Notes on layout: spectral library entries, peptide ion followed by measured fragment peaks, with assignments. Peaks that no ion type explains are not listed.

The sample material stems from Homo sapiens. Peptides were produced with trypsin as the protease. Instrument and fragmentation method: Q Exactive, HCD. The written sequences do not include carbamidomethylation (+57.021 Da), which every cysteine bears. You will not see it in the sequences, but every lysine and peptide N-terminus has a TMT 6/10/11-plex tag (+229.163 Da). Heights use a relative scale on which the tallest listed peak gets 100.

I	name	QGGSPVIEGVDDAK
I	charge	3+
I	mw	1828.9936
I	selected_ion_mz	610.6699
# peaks
157.097 = 3 "internal GV"
169.060 = 4 "internal EG-18"
187.071 = 7 "internal EG"
215.139 = 5 "internal IE-28"
230.170 = 48 "intact tag"
243.134 = 7 "internal IE"
300.155 = 6 "internal IEG"
330.234 = 4 "a1"
358.229 = 10 "b1"
376.275 = 65 "y1"
415.250 = 2 "b2"
447.313 = 55 "y2"
472.272 = 8 "b3"
531.308 = 10 "a4"
541.293 = 28 "b4-18"
559.304 = 56 "b4"
562.341 = 30 "y3"
656.355 = 4 "b5"
659.354 = 4 "y4-18"
677.367 = 45 "y4"
727.430 = 34 "a6"
755.424 = 100 "b6"
776.434 = 5 "y5"
833.456 = 18 "y6"
840.513 = 5 "a7"
868.508 = 16 "b7"
962.503 = 7 "y7"
997.551 = 5 "b8"
1054.572 = 10 "b9"
Conf.: 0.99

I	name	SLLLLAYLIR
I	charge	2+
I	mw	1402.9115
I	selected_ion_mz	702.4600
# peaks
136.076 = 35 "Y immonium"
158.093 = 5 "y1-17"
175.119 = 39 "y1"
230.170 = 100 "intact tag"
271.176 = 9 "y2-17"
288.203 = 7 "y2"
289.207 = 14 "a1"
317.202 = 22 "b1"
348.191 = 7 "internal LAY"
402.292 = 8 "a2"
430.286 = 37 "b2"
543.370 = 29 "b3"
635.387 = 8 "y5"
656.452 = 54 "b4"
748.474 = 8 "y6"
769.538 = 37 "b5"
840.577 = 53 "b6"
861.553 = 13 "y7"
1003.639 = 12 "b7"
1087.718 = 9 "y9"
Conf.: 0.99